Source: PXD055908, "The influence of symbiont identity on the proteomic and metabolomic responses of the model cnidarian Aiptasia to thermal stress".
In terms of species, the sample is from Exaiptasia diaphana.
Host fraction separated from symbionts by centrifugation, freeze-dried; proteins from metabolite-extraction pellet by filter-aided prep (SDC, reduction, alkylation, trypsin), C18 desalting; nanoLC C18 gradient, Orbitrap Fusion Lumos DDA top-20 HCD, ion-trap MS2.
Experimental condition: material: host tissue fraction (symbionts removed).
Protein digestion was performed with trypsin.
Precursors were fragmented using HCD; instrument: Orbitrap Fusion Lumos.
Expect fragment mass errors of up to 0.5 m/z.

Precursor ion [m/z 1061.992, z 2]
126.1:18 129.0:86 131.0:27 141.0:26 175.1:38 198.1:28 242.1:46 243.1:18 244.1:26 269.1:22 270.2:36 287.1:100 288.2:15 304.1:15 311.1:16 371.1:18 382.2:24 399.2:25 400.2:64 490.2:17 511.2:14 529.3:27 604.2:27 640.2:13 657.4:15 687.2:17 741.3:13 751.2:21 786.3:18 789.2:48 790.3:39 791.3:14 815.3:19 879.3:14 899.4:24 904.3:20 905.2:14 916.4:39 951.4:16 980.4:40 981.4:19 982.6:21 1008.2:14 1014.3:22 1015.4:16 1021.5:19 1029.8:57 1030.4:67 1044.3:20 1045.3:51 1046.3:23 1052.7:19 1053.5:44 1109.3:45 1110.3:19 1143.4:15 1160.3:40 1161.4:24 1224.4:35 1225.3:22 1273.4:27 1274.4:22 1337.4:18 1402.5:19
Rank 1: [+57.0215]-TKLEQELDETQM[+15.9949]NWER - 75%; else TK[+57.0215]LEQELDETQM[+15.9949]NWER - 5%
The peaks do not settle the modification site.
Peak labels, taking the likeliest candidate: {"a1": 131.0, "y1": 175.1, "b2-H2O": 269.1, "b2-NH3": 270.2, "b2": 287.1, "y2": 304.1, "b3-H2O": 382.2, "b3": 400.2, "y3": 490.2, "b4-H2O": 511.2, "b4": 529.3, "y4": 604.2, "b5-NH3": 640.2, "b5": 657.4, "y5": 751.2, "b6": 786.3, "y6": 879.3, "b7": 899.4, "y7": 980.4, "y7 iso1": 981.4, "b8": 1014.3, "b8 iso1": 1015.4, "y8": 1109.3, "y8 iso1": 1110.3, "b9": 1143.4, "y9": 1224.4, "y9 iso1": 1225.3, "y10": 1337.4}